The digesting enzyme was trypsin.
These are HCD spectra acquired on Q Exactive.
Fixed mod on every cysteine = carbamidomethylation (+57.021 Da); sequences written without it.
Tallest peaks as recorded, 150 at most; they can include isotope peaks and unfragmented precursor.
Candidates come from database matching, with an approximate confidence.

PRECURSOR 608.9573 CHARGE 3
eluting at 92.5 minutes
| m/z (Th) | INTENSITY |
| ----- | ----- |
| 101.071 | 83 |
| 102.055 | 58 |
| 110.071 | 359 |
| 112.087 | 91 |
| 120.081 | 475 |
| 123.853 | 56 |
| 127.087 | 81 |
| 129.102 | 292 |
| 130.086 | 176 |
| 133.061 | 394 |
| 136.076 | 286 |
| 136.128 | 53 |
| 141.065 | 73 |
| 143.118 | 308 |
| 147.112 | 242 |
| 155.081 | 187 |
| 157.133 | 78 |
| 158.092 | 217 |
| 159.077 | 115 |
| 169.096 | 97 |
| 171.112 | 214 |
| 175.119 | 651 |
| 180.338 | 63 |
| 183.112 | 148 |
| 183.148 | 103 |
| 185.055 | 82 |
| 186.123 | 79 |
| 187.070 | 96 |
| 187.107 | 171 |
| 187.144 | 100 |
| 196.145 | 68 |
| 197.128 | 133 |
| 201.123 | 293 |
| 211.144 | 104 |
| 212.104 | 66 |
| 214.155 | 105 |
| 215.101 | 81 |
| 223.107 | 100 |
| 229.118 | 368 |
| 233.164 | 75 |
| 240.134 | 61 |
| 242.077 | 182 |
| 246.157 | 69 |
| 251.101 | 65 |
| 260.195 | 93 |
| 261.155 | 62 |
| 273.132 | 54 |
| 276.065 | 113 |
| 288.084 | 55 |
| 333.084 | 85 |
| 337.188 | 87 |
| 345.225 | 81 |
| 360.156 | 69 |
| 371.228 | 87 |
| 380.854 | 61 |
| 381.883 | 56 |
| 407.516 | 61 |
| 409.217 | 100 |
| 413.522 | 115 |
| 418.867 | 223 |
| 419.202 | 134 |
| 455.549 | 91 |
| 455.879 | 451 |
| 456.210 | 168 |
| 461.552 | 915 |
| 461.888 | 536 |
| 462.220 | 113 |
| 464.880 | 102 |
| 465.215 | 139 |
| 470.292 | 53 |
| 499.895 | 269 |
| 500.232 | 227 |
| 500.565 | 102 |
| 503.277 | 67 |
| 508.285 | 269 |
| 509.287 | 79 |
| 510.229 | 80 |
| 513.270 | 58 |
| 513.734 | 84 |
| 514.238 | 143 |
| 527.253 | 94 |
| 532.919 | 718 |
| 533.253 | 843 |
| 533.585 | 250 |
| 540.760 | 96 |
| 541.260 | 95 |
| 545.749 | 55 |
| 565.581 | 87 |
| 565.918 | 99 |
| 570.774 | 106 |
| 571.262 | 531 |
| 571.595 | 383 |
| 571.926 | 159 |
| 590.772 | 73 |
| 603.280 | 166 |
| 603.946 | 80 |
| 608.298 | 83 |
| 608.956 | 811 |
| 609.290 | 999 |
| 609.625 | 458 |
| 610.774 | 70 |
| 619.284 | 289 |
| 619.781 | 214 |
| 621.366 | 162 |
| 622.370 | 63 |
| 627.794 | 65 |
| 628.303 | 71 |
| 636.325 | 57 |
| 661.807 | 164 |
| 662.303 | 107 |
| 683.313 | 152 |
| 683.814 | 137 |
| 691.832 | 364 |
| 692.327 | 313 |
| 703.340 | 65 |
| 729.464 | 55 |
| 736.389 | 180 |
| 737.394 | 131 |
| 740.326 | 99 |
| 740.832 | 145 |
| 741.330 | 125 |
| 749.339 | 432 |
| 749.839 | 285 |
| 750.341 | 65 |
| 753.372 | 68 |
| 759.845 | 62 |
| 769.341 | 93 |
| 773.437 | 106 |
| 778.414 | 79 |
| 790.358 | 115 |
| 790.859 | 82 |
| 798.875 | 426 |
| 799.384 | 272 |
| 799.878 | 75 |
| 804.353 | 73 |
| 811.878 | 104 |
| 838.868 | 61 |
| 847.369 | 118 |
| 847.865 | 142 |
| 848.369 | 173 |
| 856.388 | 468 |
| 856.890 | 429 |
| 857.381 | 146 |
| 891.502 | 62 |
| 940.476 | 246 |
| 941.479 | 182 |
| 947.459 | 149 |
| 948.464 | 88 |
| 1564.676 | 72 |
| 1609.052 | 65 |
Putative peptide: unknown
Measured neutral mass: 1823.850 Da